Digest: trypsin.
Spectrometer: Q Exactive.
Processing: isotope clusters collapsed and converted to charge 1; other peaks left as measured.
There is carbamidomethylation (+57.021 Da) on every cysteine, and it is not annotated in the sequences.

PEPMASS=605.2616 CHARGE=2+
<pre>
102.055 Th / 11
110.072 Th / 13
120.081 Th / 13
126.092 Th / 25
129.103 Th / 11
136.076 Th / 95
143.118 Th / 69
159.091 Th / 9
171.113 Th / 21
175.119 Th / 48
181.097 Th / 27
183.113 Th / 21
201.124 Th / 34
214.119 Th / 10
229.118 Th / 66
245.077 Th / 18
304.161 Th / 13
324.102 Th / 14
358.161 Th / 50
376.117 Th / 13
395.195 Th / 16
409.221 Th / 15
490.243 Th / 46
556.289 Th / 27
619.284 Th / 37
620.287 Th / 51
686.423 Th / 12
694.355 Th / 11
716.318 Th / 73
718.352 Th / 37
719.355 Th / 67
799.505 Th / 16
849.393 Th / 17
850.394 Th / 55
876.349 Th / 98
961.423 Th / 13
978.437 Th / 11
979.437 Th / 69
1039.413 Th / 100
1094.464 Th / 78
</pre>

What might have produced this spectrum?
AVYCCFSFR - 0.99

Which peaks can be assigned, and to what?
m/z 120.08: Imm-F
m/z 136.08: Imm-Y
m/z 143.12: a2
m/z 171.11: b2
m/z 175.12: y1
m/z 409.22: y3
m/z 556.29: y4
m/z 716.32: y5
m/z 876.35: y6
m/z 1039.41: y7

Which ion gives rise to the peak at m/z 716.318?
The annotation at m/z 716.318 is y5, which stands for the last 5 residues (CFSFR), charge 1+.